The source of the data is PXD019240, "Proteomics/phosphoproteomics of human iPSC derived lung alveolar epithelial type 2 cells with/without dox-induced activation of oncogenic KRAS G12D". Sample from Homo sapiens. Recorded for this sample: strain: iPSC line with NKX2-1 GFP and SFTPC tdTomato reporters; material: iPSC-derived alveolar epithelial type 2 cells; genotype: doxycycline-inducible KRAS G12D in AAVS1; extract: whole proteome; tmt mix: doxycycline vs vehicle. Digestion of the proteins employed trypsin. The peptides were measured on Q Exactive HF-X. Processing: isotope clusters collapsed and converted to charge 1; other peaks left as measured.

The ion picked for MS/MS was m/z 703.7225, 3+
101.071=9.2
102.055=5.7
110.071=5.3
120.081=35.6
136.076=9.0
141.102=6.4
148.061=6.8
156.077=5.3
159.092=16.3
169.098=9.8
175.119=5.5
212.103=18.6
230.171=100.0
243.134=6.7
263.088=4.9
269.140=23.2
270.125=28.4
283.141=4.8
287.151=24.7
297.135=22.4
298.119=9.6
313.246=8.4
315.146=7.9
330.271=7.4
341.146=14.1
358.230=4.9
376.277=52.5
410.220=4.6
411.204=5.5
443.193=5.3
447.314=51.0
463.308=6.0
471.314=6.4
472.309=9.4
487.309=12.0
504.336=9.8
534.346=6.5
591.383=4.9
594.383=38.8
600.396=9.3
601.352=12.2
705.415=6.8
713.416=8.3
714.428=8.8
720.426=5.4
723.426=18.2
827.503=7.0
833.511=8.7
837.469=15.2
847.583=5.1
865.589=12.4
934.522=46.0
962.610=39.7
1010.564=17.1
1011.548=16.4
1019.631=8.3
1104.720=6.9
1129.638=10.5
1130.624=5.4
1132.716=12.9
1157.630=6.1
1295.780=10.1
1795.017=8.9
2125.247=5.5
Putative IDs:
1. QWLEK(tmt)NFPNEFAK(tmt) - almost certain
Mods: a TMT 6/10/11-plex tag on K5 and a TMT 6/10/11-plex tag on K13; Calculated monoisotopic mass: 2108.1461 Da; Share of listed intensity explained: 65%; Backbone bonds with an ion: 7 of 12; Protein: Density-regulated protein (DENR, O43583); Location: 55-67; Organism: Homo sapiens; Neutral mass: 2108.146 Da; Stretches of unproven order: Q1-W2, L3-F7
Peak annotations:
m/z 101.071: a(1)
m/z 102.055: imm(E)
m/z 120.081: imm(F)
m/z 159.092: imm(W)
m/z 212.103: int. PN
m/z 230.171: cleaved tag
m/z 243.134: int. LE
m/z 287.151: a(2)
m/z 297.135: b(2)-H2O
m/z 298.119: b(2)-NH3
m/z 315.146: b(2)
m/z 341.146: int. PNE
m/z 376.277: y(1)
m/z 410.220: b(3)-H2O
m/z 411.204: b(3)-NH3
m/z 447.314: y(2)
m/z 472.309: int. K(tmt)N
m/z 487.309: int. EK(tmt)
m/z 594.383: y(3)
m/z 600.396: int. LEK(tmt)
m/z 601.352: int. EK(tmt)N
m/z 705.415: y(4)-H2O
m/z 723.426: y(4)
m/z 837.469: y(5)
m/z 934.522: y(6)
m/z 1010.564: b(6)-H2O
m/z 1011.548: b(6)-NH3
m/z 1157.630: b(7)-H2O
m/z 1795.017: y(11)